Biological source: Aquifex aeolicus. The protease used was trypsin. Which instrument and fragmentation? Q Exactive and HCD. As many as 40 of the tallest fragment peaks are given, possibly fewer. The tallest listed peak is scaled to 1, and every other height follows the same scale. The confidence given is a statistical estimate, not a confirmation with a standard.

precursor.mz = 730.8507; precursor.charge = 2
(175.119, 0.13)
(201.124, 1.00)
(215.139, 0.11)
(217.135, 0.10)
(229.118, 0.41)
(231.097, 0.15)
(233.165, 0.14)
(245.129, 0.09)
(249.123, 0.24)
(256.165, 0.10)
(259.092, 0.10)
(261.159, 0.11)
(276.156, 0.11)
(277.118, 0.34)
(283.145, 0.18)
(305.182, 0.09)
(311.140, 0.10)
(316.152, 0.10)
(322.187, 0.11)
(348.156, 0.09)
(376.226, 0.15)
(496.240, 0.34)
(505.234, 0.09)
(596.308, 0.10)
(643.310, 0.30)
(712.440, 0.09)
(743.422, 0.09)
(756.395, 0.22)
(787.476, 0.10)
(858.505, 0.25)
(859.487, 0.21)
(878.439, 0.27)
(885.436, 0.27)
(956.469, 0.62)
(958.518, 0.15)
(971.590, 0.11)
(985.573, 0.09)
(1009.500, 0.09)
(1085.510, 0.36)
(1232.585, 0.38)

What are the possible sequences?
- DIFEAELFGYEK [99%]

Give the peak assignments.
a2 at 201.124, b2 at 229.118, int IF-CO at 233.165, int FE-CO at 249.123, int IF at 261.159, y2 at 276.156, int FE at 277.118, int FEA at 348.156, y4 at 496.240, b4 at 505.234, y5 at 643.310, y6 at 756.395, y7 at 885.436, y8 at 956.469, y9 at 1085.510, y10 at 1232.585

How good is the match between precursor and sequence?
The error is -0.2 ppm, given a calculated m/z of 730.8508.

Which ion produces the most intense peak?
m/z 201.124 is assigned as a2, that is, the first 2 residues (DI), charge 1+, minus CO.

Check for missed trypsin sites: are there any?
Missed cleavages: none.

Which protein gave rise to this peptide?
Transcriptional regulator (NtrC family) (ntrC1, O67198), residues 202 to 213.